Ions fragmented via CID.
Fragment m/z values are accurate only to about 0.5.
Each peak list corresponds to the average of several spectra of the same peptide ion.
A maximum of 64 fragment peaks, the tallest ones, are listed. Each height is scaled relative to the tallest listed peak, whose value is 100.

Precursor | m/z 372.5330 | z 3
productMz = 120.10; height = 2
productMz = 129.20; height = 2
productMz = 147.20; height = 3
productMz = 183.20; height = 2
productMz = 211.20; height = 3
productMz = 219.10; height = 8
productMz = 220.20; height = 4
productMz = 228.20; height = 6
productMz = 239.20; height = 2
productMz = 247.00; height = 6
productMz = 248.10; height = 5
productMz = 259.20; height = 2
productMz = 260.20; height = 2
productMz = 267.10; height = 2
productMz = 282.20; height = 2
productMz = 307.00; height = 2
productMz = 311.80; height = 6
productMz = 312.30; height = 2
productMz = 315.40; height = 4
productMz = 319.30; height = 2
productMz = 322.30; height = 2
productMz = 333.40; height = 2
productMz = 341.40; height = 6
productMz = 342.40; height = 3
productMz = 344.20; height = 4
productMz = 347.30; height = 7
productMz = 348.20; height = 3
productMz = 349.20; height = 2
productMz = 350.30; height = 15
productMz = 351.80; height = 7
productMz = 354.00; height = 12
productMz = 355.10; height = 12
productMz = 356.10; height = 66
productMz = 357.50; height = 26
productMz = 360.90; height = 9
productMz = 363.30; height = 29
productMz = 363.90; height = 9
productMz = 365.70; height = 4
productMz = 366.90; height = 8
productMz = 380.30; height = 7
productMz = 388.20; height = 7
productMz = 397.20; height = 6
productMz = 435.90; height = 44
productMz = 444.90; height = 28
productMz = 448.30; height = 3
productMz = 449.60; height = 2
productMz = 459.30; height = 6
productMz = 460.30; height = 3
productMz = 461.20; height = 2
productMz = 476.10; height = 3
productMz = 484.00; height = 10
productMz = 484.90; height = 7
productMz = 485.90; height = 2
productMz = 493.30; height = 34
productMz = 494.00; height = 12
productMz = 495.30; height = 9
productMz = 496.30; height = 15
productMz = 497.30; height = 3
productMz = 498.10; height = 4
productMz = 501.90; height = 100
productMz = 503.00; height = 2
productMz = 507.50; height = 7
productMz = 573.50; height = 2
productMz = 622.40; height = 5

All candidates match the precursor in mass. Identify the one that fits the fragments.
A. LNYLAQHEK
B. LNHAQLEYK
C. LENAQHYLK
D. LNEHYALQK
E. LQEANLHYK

Chosen: D (LNEHYALQK). b and y ions matched: 7 for A, 10 for B, 8 for C, 13 for D and 3 for E.

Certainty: firm
Marked peaks:
147.20,y1
388.20,y3
459.30,y4
622.40,y5
311.80,y5 2+
380.30,y6 2+
444.90,y7 2+
501.90,y8 2+
228.20,b2
494.00,b4
435.90,y7-H2O 2+
356.10,b6-H2O 2+ or b6-NH3 2+
366.90,precursor-H2O 3+